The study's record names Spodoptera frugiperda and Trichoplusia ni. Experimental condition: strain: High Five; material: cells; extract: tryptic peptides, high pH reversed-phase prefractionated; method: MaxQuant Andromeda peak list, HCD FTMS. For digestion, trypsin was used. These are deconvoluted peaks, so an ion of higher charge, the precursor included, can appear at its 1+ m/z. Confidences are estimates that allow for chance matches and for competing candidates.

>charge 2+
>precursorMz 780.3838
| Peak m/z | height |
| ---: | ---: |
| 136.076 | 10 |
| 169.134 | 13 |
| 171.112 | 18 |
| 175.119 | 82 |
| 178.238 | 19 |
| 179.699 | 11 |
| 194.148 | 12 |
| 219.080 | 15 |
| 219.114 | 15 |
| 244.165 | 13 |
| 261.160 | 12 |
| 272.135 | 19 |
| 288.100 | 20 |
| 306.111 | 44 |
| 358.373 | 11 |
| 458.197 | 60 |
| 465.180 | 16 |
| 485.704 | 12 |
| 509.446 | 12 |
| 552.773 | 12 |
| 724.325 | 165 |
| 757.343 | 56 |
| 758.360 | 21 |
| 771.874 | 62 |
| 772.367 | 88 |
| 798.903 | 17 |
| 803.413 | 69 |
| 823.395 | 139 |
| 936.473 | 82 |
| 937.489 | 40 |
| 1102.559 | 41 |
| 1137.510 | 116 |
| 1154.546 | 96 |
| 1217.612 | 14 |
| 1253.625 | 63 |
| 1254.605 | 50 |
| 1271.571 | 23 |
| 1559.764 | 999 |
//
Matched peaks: y1 (175.12); y6 (803.41); y9 (1102.56); b2 (272.14); b4 (458.20); b7 (757.34); parent-17(2+) (771.87)
Proposed peptide: RDADALDNWITNR
P(correct): 90%
Other candidates: -
Modified residues: none | Elemental formula: C65H102N22O23 | Monoisotopic mass: 1558.7488 Da | Mass error: +2.7 ppm | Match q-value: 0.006